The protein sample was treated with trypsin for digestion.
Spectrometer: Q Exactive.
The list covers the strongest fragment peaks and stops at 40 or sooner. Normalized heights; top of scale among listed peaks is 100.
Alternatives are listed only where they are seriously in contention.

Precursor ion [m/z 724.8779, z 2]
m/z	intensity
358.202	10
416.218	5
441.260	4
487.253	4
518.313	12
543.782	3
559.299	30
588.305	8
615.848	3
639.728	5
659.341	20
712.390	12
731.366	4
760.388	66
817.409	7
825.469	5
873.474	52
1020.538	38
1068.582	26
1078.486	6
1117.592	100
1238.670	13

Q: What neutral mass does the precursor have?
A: M = (m/z − 1.00728) × 2 = 1447.741 Da.

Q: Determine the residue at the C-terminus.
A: It is lysine (K).

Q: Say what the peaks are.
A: y4 at 416.22, y5 at 487.25, y6 at 588.31, y7 at 659.34, y8 at 760.39, y9 at 873.47, y10 at 1020.54, y11 at 1117.59, y11²⁺ at 559.30, y12²⁺ at 615.85

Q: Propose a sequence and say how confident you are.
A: MSLPFITATADGPK 0.99